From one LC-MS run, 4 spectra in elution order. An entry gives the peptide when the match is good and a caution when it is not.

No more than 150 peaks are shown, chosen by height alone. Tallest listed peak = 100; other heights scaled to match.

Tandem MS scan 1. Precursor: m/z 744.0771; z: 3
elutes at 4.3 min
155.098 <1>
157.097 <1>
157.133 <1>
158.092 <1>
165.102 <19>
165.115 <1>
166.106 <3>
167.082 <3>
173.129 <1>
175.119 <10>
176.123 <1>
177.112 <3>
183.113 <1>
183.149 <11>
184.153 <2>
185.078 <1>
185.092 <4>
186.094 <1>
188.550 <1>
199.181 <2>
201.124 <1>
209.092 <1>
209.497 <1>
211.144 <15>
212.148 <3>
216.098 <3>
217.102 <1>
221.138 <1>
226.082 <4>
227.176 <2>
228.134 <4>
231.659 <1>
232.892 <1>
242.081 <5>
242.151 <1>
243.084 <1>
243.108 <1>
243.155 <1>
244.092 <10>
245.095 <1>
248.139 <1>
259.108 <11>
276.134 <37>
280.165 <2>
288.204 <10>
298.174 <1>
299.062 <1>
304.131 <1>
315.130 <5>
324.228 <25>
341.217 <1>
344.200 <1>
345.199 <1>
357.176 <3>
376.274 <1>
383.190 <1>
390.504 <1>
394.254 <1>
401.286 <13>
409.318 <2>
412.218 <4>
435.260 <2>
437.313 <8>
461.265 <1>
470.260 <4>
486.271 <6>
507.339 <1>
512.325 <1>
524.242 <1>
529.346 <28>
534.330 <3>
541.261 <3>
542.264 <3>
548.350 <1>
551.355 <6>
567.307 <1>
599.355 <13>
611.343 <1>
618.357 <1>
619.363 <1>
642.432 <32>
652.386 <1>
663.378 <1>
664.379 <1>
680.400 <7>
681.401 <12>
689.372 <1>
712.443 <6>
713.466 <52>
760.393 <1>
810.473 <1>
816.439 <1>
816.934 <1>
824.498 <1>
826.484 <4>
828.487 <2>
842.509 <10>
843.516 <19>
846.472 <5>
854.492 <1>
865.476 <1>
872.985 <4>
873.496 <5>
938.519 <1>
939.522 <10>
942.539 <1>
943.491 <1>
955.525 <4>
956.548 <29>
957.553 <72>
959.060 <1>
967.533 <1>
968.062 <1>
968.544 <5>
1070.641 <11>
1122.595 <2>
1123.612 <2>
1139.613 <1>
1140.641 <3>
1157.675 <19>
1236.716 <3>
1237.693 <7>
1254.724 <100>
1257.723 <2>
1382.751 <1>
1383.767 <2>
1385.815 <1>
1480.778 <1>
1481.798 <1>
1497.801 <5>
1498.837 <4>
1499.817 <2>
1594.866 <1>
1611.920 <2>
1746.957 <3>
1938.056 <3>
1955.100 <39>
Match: no peptide assigned
Observed mass: 2229.209 Da

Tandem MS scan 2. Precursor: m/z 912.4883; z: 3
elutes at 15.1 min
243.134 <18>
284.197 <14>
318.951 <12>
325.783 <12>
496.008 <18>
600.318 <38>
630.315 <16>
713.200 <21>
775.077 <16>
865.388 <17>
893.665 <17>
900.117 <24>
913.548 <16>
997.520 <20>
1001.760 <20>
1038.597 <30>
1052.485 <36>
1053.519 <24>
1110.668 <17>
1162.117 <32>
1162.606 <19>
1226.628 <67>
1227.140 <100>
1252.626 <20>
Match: GIIESLDLLRPIYSLTSAYGH[+57.0215]FGR
Estimated probability: 35%
Lower-ranked matches: other - 65%
Observed mass: 2734.443 Da
Identified fragments: int IE 243.13 | b3 284.20 | y5 630.32 | y9 1052.49 | b10 1110.67 | y20 2+ 1162.12 | y21 2+ 1226.63 | y21 2+ isotope 1227.14 | y11 1252.63

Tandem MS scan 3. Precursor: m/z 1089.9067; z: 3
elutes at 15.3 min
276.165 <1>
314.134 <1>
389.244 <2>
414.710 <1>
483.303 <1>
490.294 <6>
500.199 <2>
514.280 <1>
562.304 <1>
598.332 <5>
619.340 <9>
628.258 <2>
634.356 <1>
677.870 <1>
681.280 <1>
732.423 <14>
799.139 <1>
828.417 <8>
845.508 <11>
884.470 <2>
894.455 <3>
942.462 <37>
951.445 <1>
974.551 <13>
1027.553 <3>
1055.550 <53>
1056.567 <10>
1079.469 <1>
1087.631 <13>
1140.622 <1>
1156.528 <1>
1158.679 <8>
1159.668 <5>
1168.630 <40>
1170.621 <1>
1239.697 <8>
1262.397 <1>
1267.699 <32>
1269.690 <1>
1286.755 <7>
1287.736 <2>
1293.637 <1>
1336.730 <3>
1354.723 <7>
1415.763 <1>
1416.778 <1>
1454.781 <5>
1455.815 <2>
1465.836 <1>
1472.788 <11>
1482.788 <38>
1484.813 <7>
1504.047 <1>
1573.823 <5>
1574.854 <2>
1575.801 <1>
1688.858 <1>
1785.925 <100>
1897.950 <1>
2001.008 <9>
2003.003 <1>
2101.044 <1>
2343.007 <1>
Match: [+57.0215]-RLGVDTENLLVSQPDTGEQALEILETITR
Estimated probability: 70%
Lower-ranked matches: other - 30%
Observed mass: 3266.698 Da
Identified fragments: y2 276.17 | int PDT 314.13 | y3 389.24 | b7 2+ 414.71 | b4 483.30 | y4 490.29 | int PDTGE 500.20 | b5 598.33 | y5 619.34 | int PDTGEQ 628.26 | b11 2+ 634.36 | b12 2+ 677.87 | y6 732.42 | b7 828.42 | y7 845.51 | y16-H2O 2+ 884.47 | b8 942.46 | y8 974.55 | a9 1027.55 | b9 1055.55 | y9 1087.63 | y10 1158.68 | b10 1168.63 | a11 1239.70 | b11 1267.70 | y11-NH3 1269.69 | b12-H2O 1336.73 | b12 1354.72 | y12 1415.76 | y12 isotope 1416.78 | y13-H2O 1454.78 | y13 1472.79 | b13 1482.79 | y14 1573.82 | y15 1688.86 | y16 1785.93 | y18 2001.01

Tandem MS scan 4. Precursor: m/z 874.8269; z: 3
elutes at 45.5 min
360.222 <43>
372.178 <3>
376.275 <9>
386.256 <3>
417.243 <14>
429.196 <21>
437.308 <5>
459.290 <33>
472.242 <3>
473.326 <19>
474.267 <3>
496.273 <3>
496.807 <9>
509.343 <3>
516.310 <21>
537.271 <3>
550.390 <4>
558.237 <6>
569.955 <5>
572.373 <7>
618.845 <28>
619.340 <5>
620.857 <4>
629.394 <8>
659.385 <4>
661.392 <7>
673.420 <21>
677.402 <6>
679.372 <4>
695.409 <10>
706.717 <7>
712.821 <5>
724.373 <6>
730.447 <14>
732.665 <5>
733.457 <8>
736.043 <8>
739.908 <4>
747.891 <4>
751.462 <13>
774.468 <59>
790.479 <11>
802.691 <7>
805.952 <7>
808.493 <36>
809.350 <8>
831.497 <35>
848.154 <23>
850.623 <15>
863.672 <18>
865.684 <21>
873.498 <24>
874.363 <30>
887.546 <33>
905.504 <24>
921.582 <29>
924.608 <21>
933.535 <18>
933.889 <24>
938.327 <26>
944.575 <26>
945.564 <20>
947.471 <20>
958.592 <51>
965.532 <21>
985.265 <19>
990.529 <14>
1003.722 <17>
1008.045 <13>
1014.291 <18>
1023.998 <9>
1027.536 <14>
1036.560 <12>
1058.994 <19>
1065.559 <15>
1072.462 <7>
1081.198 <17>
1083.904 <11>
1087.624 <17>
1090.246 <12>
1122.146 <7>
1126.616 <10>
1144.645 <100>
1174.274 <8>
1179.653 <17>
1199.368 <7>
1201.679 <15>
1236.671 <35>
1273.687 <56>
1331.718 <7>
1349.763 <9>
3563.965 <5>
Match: EGK[+57.0215]PLLIIAEDIEGEALTTLVVNK
Estimated probability: 40%
Lower-ranked matches: E[+57.0215]GKPLLIIAEDIEGEALTTLVVNK - 30%; [+57.0215]-EGKPLLIIAEDIEGEALTTLVVNK - 5%; other - 25%
Localization is not certain.
Observed mass: 2621.459 Da
Identified fragments for the first candidate: y3 360.22 | b3 372.18 | int IAED 429.20 | int PLLI 437.31 | y4 459.29 | b9 2+ 496.81 | int K[+57.0215]PLL 509.34 | int PLLII 550.39 | y5 572.37 | b11 2+ 618.85 | y6 673.42 | b6-H2O 677.40 | b6 695.41 | b13 2+ 739.91 | y7 774.47 | b7-H2O 790.48 | b7 808.49 | y8 887.55 | b8 921.58 | y9 958.59 | y10 1087.62 | y11 1144.65 | b11 1236.67 | y12 1273.69 | b12 1349.76

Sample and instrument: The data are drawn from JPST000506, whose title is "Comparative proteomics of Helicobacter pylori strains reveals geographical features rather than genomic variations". Bacterial cell lysates digested with trypsin, with phosphopeptide analysis; LC-MS/MS on Q Exactive and TripleTOF 5600 instruments. The sample: organism: Helicobacter pylori. The digest was prepared with trypsin.